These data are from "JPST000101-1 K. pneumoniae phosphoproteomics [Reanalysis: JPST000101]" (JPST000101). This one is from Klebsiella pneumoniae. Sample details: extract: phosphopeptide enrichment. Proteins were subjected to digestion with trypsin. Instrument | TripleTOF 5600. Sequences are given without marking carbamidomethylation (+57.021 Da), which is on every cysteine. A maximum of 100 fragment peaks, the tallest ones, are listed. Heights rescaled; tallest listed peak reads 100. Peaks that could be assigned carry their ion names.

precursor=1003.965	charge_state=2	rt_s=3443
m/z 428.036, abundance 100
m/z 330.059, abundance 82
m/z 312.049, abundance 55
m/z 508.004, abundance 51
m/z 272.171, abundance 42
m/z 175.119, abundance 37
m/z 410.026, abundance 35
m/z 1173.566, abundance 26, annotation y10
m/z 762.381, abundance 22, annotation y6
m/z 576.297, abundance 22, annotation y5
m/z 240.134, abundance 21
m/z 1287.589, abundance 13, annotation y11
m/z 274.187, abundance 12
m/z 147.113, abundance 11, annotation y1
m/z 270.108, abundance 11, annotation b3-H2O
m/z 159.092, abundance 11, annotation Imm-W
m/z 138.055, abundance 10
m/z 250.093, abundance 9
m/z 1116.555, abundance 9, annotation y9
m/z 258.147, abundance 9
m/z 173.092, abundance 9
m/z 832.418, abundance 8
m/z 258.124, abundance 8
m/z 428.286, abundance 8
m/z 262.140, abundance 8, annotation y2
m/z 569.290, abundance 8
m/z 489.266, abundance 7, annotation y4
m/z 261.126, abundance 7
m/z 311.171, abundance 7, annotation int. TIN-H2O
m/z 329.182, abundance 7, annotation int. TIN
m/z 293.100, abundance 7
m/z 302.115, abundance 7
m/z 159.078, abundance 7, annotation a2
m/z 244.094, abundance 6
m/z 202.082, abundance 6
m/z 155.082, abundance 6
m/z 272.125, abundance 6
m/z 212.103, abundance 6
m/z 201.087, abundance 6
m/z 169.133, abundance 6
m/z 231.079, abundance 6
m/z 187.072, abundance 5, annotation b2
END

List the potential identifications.
1) GETAM(ox)TINGPWAWSNIDK 99%

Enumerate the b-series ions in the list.
b2.

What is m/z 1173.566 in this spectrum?
The peak at m/z 1173.566 is the ion y10, which here means the last 10 residues (GPWAWSNIDK), charge 1+.

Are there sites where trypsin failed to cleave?
Count: 0.

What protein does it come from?
Maltodextrin-binding protein (CRN12_09350, A0A6B2EU52), residues 246 to 263; it is shared, with other genes numbering 3.